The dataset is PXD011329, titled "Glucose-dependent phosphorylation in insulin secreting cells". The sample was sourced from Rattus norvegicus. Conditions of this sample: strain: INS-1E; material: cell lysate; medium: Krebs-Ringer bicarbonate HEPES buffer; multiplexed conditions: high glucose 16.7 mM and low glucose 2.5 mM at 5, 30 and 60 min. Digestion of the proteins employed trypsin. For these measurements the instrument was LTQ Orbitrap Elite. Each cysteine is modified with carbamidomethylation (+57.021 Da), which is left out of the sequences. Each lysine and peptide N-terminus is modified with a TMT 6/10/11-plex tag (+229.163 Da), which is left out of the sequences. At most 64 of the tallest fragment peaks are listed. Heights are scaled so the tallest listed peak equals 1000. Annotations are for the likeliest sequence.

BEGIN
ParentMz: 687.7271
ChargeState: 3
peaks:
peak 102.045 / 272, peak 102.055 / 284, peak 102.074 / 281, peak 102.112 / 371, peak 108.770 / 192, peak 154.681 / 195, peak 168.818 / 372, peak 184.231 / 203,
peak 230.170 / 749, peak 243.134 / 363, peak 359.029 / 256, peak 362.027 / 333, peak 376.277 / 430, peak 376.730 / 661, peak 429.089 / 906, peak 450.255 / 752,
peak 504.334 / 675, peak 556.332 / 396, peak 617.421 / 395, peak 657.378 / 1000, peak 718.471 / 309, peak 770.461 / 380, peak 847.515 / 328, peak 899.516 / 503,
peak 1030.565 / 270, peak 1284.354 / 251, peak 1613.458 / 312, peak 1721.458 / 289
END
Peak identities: 102.055 (imm E), 230.170 (intact tag), 376.277 (y1), 504.334 (y2), 556.332 (b4), 617.421 (y3), 657.378 (b5), 718.471 (y4), 770.461 (b6), 847.515 (y5), 899.516 (b7)
Leading candidate: ASPATIEMAIETLQK (prob. 0.99)
Chemical formula: C85[13C]8H159N19[15N]2O28S | Precursor mass error: +0.1 ppm | Matched intensity: 46% | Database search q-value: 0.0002 | Taxon: Rattus norvegicus | Observed mass: 2060.159 Da | Order not shown by the fragments: A1-A4, M8-I10